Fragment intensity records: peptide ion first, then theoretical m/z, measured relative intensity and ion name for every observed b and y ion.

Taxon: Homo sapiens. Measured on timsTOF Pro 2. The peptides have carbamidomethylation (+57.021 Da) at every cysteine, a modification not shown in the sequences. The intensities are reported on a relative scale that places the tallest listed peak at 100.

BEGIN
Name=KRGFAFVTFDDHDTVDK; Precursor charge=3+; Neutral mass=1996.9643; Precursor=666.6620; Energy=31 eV
262.140 43 y2,
354.203 100 b6^2,
357.674 49 y6^2,
361.208 36 y3,
403.737 34 b7^2,
415.188 78 y7^2,
454.261 36 b8^2,
462.256 34 y4,
472.701 24 y8^2,
489.293 63 b4,
527.795 26 b9^2,
546.236 38 y9^2,
560.330 70 b5,
577.283 29 y5,
585.309 14 b10^2,
596.759 51 y10^2,
646.294 23 y11^2,
707.399 80 b6,
714.342 57 y6,
719.828 25 y12^2,
768.865 59 b13^2,
806.467 28 b7,
819.389 74 b14^2,
829.369 70 y7,
868.923 95 b15^2,
907.515 28 b8,
926.437 11 b16^2,
944.396 93 y8,
1091.464 25 y9,
1169.610 26 b10,
1192.512 52 y10
END

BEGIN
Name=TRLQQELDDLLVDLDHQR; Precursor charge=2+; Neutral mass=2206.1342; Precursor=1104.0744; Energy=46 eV
440.236 87 y3,
668.347 24 y5,
882.443 61 y7,
984.511 100 b8,
1099.538 96 b9,
1108.611 91 y9,
1223.638 22 y10,
1539.801 50 b13
END

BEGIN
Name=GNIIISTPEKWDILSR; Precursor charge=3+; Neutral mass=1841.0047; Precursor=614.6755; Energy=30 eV
285.156 47 b3,
375.235 9 y3,
398.240 23 b4,
459.264 28 y7^2,
488.319 23 y4,
572.311 100 y9^2,
603.346 31 y5,
622.835 26 y10^2,
666.351 25 y11^2,
722.893 38 y12^2,
779.435 63 y13^2,
789.425 40 y6,
835.977 53 y14^2,
917.520 15 y7,
1046.563 41 y8,
1143.616 19 y9,
1244.663 8 y10,
1331.695 7 y11
END

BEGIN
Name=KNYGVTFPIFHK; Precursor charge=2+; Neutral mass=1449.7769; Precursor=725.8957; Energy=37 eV
284.172 89 y2,
406.208 18 b3,
431.240 100 y3,
562.298 68 b5,
641.377 82 y5,
663.346 62 b6,
788.445 39 y6,
810.414 91 b7,
889.493 66 y7,
907.467 20 b8,
988.561 93 y8,
1020.551 20 b9,
1045.583 91 y9,
1167.620 48 b10,
1208.646 68 y10,
1304.679 38 b11,
1322.689 18 y11
END

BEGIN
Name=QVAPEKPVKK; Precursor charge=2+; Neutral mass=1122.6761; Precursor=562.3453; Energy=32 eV
275.208 31 y2,
396.224 100 b4,
471.329 94 y4,
525.267 14 b5,
599.424 69 y5,
728.466 74 y6,
825.519 56 y7,
896.556 14 y8
END

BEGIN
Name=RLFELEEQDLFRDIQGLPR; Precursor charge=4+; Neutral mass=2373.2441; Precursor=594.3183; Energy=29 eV
385.256 35 y3,
394.719 54 b6^2,
417.261 37 b3,
442.277 100 y4,
477.778 72 y8^2,
546.303 96 b4,
551.312 94 y9^2,
570.336 79 y5,
607.854 72 y10^2,
659.388 68 b5,
665.367 65 y11^2,
683.420 72 y6,
729.397 66 y12^2,
788.430 41 b6,
793.918 14 y13^2,
917.473 30 b7
END

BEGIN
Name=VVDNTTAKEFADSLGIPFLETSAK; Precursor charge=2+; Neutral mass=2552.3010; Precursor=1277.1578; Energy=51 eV
701.346 19 b7,
829.441 19 b8,
892.477 100 y8,
1262.699 19 y12,
1291.616 25 b12,
1661.838 19 b16
END

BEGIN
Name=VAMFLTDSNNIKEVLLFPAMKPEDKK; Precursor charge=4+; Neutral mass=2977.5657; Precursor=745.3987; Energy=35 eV
275.208 23 y2,
302.153 26 b3,
390.235 7 y3,
438.236 44 y7^2,
449.222 7 b4,
473.755 15 y8^2,
522.281 100 y9^2,
562.306 22 b5,
595.816 30 y10^2,
616.330 39 y5,
652.358 21 y11^2,
708.900 19 y12^2,
732.364 51 b13^2,
744.425 18 y6,
778.380 12 b7,
822.955 17 y14^2,
838.440 11 b15^2,
875.466 24 y7,
887.003 5 y15^2,
946.503 32 y8,
979.455 11 b9,
1043.555 24 y9,
1158.617 5 y20^2,
1190.624 24 y10,
1209.141 24 y21^2,
1230.655 6 b22^2,
1265.683 5 y22^2,
1303.708 30 y11,
1352.690 12 b24^2,
1416.792 5 y12,
1515.860 13 y13
END

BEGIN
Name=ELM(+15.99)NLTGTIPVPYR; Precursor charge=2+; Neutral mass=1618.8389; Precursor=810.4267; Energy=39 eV
338.182 100 y2,
435.235 47 y3,
504.212 86 b4,
617.296 34 b5,
631.356 93 y5,
718.344 41 b6,
902.509 91 y8,
1003.557 15 y9,
1116.641 14 y10,
1230.684 30 y11
END

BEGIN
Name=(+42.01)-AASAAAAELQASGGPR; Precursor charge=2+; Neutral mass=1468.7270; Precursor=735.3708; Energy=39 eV
272.124 37 b3,
329.193 26 y3,
343.161 100 b4,
386.215 26 y4,
414.198 72 b5,
473.247 46 y5,
485.235 40 b6,
544.284 36 y6,
556.273 33 b7,
672.342 24 y7,
685.315 35 b8,
785.426 56 y8,
914.469 37 y9,
985.506 30 y10,
997.495 11 b11,
1056.543 46 y11,
1127.580 17 y12,
1198.617 16 y13
END

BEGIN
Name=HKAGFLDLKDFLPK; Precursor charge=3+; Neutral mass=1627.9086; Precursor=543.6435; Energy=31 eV
244.166 100 y2,
327.690 38 b6^2,
394.220 37 b4,
488.279 48 y8^2,
541.288 48 b5,
544.821 14 y9^2,
563.306 94 b10^2,
619.345 57 y5,
654.372 14 b6,
682.385 54 y12^2,
747.440 56 y6,
769.399 85 b7,
1125.605 39 b10
END